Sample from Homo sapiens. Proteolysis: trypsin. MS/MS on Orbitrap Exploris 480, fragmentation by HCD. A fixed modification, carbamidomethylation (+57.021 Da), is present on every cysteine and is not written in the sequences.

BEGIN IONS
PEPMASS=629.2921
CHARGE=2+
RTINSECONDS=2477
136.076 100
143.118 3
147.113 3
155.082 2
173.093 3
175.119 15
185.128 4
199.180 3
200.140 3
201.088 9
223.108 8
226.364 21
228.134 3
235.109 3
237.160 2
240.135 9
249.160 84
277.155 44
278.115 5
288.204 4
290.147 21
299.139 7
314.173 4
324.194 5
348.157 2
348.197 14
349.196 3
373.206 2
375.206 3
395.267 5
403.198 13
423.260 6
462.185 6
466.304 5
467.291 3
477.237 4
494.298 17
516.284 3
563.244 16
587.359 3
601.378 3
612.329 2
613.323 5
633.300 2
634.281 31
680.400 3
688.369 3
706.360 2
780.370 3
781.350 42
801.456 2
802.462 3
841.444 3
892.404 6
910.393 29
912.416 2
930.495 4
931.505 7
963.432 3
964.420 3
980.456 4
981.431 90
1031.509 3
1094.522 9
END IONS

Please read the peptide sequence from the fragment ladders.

The uncharged mass of the precursor at m/z 629.2921 (2+) is 1256.570 Da.

The y series goes from the C-terminus, and its starting value is water plus a proton (19.018):
y1 175.119: +156.101 = R
y2 290.147: +115.028 = D
y ion 563.244: +273.097 = possibly C(+57.02) + L/I, or S + W (order not shown)
y ion 634.281: +71.037 = A
y ion 781.350: +147.069 = F
y ion 910.393: +129.043 = E
y ion 981.431: +71.038 = A
y ion 1094.522: +113.091 = L/I
Last y ion to MH+: 163.05 = Y

The b ladder begins at 1.007 (a proton) and is read from the N-terminus:
b2 277.155: +276.148 = possibly L/I + Y (order not shown)
b3 348.197: +71.042 = A
b4 477.237: +129.040 = E

Reading, N- to C-terminus: YLAEFA[273.097]DR (unresolved stretches are given as masses). Each L may be isoleucine.

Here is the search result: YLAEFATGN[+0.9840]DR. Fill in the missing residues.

TGN[+0.9840] weighs 273.096, for the gap of 273.097.
Whole peptide: calculated 1256.567 Da, measured 1256.570.

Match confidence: confident
Peak identities: immonium Y = 136.08, internal-AT-18 = 155.08, internal-AT = 173.09, y_1 = 175.12, internal-LA = 185.13, internal-AE = 201.09, a_2 = 249.16, b_2 = 277.16, y_2 = 290.15, internal-LAE = 314.17, internal-AEF = 348.16, b_3 = 348.20, b_4 = 477.24, y_5 = 563.24, y_6 = 634.28, y_7 = 781.35, y_8 = 910.39, y_9 = 981.43, y_10 = 1094.52